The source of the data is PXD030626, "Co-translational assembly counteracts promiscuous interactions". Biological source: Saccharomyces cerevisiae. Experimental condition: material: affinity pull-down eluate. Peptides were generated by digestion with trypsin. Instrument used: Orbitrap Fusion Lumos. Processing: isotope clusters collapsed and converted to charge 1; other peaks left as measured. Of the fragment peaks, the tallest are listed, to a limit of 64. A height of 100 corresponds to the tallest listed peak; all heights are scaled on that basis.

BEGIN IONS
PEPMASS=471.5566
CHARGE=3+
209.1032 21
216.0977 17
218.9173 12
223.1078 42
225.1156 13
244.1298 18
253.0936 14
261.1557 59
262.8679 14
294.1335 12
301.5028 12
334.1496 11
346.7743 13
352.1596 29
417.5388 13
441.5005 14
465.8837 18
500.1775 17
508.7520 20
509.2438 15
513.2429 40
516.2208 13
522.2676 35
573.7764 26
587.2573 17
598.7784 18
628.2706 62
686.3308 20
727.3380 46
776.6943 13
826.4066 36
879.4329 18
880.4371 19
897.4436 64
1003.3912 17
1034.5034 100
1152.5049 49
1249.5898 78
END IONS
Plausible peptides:
1) YSQHAVVDHDNK, 0.99
Chemical formula: C60H89N19O21; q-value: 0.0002; Organism: Saccharomyces cerevisiae
What each peak is: 209.1032 is HA internal, 216.0977 is SQ internal, 223.1078 is a2, 244.1298 is y2-NH3, 253.0936 is DH internal, 261.1557 is y2, 294.1335 is b5++, 352.1596 is VDH internal, 465.8837 is precursor-NH3+++, 508.7520 is y9-H2O++, 509.2438 is y9-NH3++, 513.2429 is y4, 516.2208 is b4, 587.2573 is b5, 628.2706 is y5, 686.3308 is b6, 727.3380 is y6, 826.4066 is y7, 879.4329 is y8-H2O, 880.4371 is y8-H2O 13C, 897.4436 is y8, 1034.5034 is y9, 1152.5049 is b10, 1249.5898 is y11